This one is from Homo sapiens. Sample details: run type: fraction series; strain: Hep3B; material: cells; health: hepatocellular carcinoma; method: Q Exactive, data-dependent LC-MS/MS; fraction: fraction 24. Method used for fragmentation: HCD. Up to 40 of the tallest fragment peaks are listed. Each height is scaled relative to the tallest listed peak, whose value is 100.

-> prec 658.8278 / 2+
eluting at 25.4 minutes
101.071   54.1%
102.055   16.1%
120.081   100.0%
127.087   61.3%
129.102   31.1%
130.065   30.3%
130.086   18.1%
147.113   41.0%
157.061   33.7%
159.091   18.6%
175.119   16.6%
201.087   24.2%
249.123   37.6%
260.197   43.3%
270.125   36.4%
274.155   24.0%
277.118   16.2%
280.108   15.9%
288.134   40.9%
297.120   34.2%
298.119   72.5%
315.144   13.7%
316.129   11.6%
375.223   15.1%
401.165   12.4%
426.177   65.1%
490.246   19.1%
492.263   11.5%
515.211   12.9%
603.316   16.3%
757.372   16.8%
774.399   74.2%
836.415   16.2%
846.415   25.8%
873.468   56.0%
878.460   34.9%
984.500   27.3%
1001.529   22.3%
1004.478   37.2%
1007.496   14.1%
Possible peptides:
#1 EWQVNGLDDIK - 99%
Theoretical neutral mass: 1315.6408 Da
Precursor mass error: +0.2 ppm
Protein match: Cofilin-2 (CFL2, Q9Y281)
Location: 134-144
Protein's organism: Homo sapiens
Neutral mass: 1315.641 Da
Assigned peaks:
774.399  y7
298.119  b2-H2O
426.177  b3-H2O
873.468  y8
101.071  imm Q
260.197  y2
147.113  y1
288.134  a2
129.102  y1-H2O
984.500  y9-NH3
1001.529  y9
490.246  y4
159.091  imm W
130.086  y1-NH3
757.372  y7-NH3
102.055  a1
375.223  y3
315.144  int WQ
401.165  int GLDD
316.129  b2
492.263  y9-H2O²⁺